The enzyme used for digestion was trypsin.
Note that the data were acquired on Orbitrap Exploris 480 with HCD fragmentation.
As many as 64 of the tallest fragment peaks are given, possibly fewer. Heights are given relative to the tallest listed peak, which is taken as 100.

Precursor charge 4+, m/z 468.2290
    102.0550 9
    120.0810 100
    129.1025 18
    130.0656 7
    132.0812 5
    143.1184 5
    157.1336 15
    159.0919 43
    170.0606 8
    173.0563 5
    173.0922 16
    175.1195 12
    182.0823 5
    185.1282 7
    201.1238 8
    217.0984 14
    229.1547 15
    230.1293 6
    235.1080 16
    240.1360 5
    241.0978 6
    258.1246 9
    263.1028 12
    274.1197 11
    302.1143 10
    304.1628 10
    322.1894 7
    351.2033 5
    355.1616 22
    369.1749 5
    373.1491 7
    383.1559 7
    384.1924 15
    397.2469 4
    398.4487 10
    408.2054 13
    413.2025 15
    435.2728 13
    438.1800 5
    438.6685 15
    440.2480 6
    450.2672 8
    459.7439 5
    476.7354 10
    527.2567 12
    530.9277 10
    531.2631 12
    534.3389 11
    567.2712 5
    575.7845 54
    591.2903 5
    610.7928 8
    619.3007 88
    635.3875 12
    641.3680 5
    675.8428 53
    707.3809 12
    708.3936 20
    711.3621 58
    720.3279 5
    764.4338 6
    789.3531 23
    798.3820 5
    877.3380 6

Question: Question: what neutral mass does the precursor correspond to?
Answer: 1868.887 Da [(m/z − 1.00728) × 4].

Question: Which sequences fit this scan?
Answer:
1. FDWAISPTHPEREER 99%

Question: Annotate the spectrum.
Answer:
- 102.0550: E immonium
- 120.0810: F immonium
- 157.1336: internal AI-CO
- 159.0919: W immonium
- 175.1195: y1
- 185.1282: internal AI
- 201.1238: internal IS
- 230.1293: internal WA-CO
- 235.1080: a2
- 258.1246: internal WA
- 263.1028: b2
- 274.1197: internal DW-CO
- 302.1143: internal DW
- 304.1628: y2
- 373.1491: internal DWA
- 384.1924: y9³⁺
- 408.2054: y6²⁺
- 413.2025: y10³⁺
- 476.7354: y7²⁺
- 527.2567: y8²⁺
- 567.2712: y9-NH3²⁺
- 575.7845: y9²⁺
- 610.7928: y10-NH3²⁺
- 619.3007: y10²⁺
- 675.8428: y11²⁺
- 711.3621: y12²⁺
- 798.3820: y6-NH3

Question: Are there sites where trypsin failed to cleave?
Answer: Number missed: 1, directly after R12.